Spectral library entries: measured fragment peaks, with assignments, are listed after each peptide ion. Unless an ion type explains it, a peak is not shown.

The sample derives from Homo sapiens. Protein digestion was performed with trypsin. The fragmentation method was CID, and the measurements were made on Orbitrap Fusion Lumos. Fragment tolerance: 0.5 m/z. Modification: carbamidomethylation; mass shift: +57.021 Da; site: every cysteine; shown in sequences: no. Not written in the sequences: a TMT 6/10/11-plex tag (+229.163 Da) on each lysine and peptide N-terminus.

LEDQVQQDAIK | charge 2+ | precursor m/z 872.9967
315.30 / 4 a1
343.30 / 8 b1
359.30 / 4 y1-17
376.31 / 40 y1
472.27 / 16 b2
489.44 / 15 y2
490.30 / 3 y2 isotope
560.43 / 85 y3
587.41 / 97 b3
588.50 / 3 b3 isotope
658.44 / 2 y4-17
675.49 / 13 y4
715.46 / 24 b4
785.48 / 4 y5-18
786.50 / 9 y5-17 or a5
803.57 / 14 y5
814.50 / 31 b5
864.31 / 38 precursor-18^2+
913.62 / 9 y6-18
914.62 / 13 y6-17 or a6
931.60 / 22 y6
942.63 / 19 b6
1030.70 / 18 y7
1070.64 / 10 b7
1140.73 / 7 y8-18
1141.72 / 24 y8-17
1158.75 / 64 y8
1159.62 / 4 y8 isotope
1167.59 / 2 b8-18
1168.58 / 5 b8-17
1185.61 / 100 b8
1238.64 / 3 b9-18
1255.81 / 3 y9-18
1256.67 / 22 b9
1273.81 / 18 y9
1341.74 / 4 a10
1369.78 / 45 b10
1370.82 / 3 b10 isotope
1384.81 / 4 y10-18
1402.87 / 13 y10
Estimated confidence: 99%

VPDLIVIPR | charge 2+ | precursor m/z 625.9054
255.17 / 3 y2-17
272.15 / 3 y2
301.24 / 18 a1
329.26 / 33 b1
385.28 / 1 y3
541.42 / 36 b3
617.06 / 3 precursor-18^2+
654.44 / 4 b4
710.54 / 48 y6
711.67 / 1 y6 isotope
767.54 / 6 b5
866.60 / 11 b6
922.65 / 100 y8
923.68 / 5 y8 isotope
979.69 / 12 b7
1076.77 / 1 b8
Estimated confidence: 99%

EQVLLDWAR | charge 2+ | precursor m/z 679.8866
331.28 / 2 a1
359.25 / 5 b1
414.35 / 5 y3-18
415.28 / 5 y3-17
432.30 / 66 y3
487.33 / 7 b2
547.35 / 3 y4
558.41 / 3 a3
586.39 / 10 b3
660.41 / 3 y5
671.23 / 12 precursor-18^2+
699.49 / 11 b4
700.42 / 1 b4 isotope
755.55 / 3 y6-18
756.56 / 5 y6-17
773.45 / 5 y6
812.63 / 10 b5
872.59 / 5 y7
927.65 / 100 b6
983.67 / 5 y8-17
984.66 / 1 y8-17 isotope
1000.64 / 9 y8
1001.68 / 1 y8 isotope
1113.71 / 4 b7
1184.78 / 7 b8
Estimated confidence: 99%